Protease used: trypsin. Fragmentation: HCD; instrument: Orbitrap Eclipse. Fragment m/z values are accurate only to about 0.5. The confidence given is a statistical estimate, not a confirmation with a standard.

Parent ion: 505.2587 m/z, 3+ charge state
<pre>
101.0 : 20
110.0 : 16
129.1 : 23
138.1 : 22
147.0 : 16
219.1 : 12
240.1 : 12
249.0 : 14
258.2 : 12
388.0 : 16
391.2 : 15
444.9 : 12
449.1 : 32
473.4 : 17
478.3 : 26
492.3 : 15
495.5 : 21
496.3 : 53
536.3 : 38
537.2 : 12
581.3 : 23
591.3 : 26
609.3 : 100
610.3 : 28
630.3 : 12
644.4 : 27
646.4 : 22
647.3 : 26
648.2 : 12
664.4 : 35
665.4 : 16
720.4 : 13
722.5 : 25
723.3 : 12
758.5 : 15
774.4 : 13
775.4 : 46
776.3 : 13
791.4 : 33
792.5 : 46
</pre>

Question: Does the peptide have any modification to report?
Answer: No, none to report.

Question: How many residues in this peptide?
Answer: 13 residues in total.

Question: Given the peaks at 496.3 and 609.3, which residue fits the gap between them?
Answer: Observed difference: 113.0. Matching residue: leucine or isoleucine (L/I). Residue mass: 113.1.

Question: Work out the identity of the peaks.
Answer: 147.0 = y1 | 449.1 = y4 | 536.3 = y5 | 664.4 = y6 | 792.5 = y7 | 496.3 = b4 | 609.3 = b5 | 722.5 = b6 | 258.2 = y2-NH3 | 646.4 = y6-H2O | 774.4 = y7-H2O | 478.3 = b4-H2O | 591.3 = b5-H2O | 110.0 = imm. H | 537.2 = y5 isotope | 610.3 = b5 isotope | 665.4 = y6 isotope | 723.3 = b6 isotope

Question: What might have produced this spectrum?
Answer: EHTQLLQQSSSQK
Certainty: 0.99

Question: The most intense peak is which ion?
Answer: At m/z 609.3 the ion is b5, which denotes the first 5 residues (EHTQL), charge 1+.

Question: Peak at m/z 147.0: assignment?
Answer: The annotation at m/z 147.0 is y1, which stands for the last residue (K), charge 1+.

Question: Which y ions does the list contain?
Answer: y1, y4, y5, y6 and y7.